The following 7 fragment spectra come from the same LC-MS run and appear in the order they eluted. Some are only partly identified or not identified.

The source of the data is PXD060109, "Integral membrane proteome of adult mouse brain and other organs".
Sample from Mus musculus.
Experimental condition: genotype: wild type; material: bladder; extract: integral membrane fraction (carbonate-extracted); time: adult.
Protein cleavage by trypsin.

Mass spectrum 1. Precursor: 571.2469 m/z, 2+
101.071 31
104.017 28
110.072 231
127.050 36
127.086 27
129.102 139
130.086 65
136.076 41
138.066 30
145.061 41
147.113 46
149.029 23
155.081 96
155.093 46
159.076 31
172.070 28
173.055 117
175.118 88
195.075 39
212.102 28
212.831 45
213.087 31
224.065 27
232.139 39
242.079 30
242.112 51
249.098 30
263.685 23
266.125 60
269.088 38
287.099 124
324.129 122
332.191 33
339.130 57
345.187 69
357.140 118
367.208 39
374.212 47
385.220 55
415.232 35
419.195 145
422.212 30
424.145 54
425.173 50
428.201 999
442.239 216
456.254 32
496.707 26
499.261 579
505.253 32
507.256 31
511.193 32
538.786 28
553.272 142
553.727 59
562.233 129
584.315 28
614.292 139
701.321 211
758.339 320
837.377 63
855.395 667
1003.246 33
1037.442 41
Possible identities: {"DGNPGSDGPP[Oxidation]GR": 0.75}
Labelled peaks:
127.086  int(PG-CO)
145.061  a2+
155.081  int(PG)
172.070  int(GN)
173.055  b2+
175.118  y1+
212.102  int(NP)
232.139  y2+
242.112  int(PGS)
269.088  b3-H2O+
287.099  b3+
345.187  y3+
357.140  int(PGSD)
419.195  y9-H2O++
424.145  b5-NH3+
428.201  y9++
442.239  y4+
499.261  y5+
614.292  y6+
701.321  y7+
758.339  y8+
837.377  y9-H2O+
855.395  y9+

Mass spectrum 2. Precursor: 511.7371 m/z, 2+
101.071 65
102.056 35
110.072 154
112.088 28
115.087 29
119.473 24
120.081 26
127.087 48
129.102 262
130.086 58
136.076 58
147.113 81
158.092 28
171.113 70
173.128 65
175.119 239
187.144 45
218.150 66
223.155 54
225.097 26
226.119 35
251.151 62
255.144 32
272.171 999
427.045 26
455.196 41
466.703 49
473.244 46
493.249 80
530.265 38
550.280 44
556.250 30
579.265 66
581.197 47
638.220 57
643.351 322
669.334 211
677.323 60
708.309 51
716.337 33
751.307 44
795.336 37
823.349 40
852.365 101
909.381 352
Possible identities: {"IGGSERC[Trioxidation]PR": 0.90}
Labelled peaks:
102.056  imm E
112.088  imm R-NH3
158.092  y1-NH3+
171.113  b2+
175.119  y1+
255.144  y2-NH3+
272.171  y2+
455.196  y8++
579.265  y4+
708.309  y5+
751.307  b7+
795.336  y6+
852.365  y7+
909.381  y8+

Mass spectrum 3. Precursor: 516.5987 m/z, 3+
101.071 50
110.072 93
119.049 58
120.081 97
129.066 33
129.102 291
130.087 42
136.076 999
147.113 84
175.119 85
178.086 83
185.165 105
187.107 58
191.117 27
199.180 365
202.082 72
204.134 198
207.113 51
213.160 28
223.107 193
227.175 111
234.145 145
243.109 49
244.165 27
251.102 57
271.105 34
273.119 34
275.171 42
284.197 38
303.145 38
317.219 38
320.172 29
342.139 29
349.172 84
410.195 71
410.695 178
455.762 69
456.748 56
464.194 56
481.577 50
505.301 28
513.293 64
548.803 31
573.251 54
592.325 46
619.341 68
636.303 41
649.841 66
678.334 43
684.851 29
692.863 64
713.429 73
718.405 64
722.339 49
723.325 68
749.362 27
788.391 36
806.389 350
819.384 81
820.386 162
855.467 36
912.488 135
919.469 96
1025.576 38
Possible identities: no confident match

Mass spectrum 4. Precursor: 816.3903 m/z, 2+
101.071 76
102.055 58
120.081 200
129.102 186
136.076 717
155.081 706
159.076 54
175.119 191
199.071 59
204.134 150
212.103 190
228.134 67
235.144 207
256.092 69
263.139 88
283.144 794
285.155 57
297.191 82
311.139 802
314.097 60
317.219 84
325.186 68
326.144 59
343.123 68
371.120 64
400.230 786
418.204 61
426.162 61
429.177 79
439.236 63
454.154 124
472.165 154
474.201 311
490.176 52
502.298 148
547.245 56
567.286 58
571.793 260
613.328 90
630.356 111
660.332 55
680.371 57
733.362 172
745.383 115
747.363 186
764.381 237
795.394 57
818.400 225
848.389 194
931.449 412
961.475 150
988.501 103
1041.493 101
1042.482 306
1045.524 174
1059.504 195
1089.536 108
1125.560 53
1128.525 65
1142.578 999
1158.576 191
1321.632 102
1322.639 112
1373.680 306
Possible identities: not identified

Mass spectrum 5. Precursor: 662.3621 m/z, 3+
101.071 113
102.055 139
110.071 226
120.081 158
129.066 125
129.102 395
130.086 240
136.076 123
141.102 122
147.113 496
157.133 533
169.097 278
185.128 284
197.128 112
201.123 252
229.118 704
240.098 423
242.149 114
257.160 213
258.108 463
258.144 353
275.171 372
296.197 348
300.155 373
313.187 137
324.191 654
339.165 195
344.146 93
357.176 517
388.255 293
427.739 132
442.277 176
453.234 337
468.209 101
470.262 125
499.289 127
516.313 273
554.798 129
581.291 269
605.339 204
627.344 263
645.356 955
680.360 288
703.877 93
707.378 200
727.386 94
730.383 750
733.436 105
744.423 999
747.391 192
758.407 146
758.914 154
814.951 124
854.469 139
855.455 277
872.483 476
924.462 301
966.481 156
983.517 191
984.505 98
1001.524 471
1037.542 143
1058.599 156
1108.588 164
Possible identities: unknown

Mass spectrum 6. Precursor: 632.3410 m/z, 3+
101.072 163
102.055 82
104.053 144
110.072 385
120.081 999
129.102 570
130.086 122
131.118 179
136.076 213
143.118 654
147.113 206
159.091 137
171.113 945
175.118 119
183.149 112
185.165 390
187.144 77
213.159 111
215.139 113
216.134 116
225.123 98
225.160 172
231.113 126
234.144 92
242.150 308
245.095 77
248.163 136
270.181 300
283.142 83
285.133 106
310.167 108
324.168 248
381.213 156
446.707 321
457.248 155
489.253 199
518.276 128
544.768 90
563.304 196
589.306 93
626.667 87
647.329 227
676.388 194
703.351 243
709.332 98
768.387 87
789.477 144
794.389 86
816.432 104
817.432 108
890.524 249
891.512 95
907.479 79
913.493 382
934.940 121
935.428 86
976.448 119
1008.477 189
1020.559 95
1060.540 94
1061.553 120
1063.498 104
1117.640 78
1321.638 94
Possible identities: {"KN[Ammonia-loss]GGLGHMNITLLSDITK": 0.65}
Labelled peaks:
104.053  imm M
110.072  imm H
129.102  y1-H2O+
130.086  y1-NH3+
147.113  y1+
248.163  y2+
283.142  b3+
324.168  b7++
446.707  b9++
544.768  b11-H2O++
563.304  y5+
626.667  precursor-NH3+++
647.329  b7+
676.388  y6+
789.477  y7+
890.524  y8+
1117.640  y10+

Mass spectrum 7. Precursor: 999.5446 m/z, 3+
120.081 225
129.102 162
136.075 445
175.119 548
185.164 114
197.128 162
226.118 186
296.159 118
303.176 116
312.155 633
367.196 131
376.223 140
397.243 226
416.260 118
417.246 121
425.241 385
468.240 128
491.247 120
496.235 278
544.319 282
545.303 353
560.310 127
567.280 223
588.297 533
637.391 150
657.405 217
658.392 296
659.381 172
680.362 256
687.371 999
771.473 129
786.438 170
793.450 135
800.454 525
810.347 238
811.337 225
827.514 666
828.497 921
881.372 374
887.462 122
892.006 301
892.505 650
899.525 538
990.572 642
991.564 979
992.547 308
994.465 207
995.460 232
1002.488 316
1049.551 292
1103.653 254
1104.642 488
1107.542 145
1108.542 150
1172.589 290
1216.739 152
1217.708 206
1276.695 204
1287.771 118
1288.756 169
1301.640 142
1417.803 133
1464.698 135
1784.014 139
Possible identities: {"IVPVDIYVPGC[Carbamidomethyl]PPTAEALLYGILQ[Deamidated]LQR": 0.80, "IVPVDIYVPGC[Carbamidomethyl]PPTAEALLYGILQLQ[Deamidated]R": 0.15}
Labelled peaks, taking the likeliest candidate:
136.075  imm Y
175.119  y1+
185.164  a2+
197.128  int(VP)
296.159  int(PPT)
303.176  y2+
312.155  int(PVD)
367.196  int(PPTA)
376.223  int(IYV)
416.260  y3+
425.241  int(PVDI)
491.247  int(VDIY)
544.319  y9-NH3++
545.303  y4+
567.280  int(PPTAEA)
637.391  b6+
658.392  y5+
687.371  int(PVDIYV)
771.473  y6+
786.438  y14-H2O++
800.454  b7+
828.497  y7+
892.505  y16++
899.525  b8+
991.564  y8+
1049.551  y19++
1104.642  y9+
1217.708  y10+
1288.756  y11+
1417.803  y12+
1784.014  y16+